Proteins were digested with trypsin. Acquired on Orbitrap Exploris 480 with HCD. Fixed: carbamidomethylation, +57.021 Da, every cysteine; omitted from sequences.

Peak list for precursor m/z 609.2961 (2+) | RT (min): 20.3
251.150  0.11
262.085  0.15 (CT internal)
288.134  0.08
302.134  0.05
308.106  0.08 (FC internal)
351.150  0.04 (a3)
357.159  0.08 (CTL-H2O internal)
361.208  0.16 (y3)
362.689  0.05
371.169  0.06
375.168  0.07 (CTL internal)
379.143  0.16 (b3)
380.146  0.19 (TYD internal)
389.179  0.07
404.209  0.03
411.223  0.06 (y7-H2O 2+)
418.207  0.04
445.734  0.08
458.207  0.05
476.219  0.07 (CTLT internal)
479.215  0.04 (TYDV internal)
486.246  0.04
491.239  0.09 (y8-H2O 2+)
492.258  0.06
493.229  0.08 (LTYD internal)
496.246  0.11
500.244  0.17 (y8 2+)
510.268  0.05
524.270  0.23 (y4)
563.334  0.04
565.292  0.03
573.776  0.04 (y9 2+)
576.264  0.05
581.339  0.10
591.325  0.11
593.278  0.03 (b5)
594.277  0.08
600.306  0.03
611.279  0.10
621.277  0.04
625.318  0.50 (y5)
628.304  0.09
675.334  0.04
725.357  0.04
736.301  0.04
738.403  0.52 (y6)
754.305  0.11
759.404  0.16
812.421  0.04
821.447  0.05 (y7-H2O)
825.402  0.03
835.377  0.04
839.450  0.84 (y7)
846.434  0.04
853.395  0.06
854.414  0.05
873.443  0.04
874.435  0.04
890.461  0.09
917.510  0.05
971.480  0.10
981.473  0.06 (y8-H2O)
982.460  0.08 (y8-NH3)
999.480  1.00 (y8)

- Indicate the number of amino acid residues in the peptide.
  10 residues.

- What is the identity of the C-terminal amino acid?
  Lysine [K].

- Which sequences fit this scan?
  AFCTLTYDVK
Certainty: 99%
Runners-up: none close
Probable second peptide in the scan: QVRDEPQPDPESIWK (3+), giving b5 at 628.30, b6 at 725.36, y6 at 759.40, y7 at 874.44, y8 at 971.48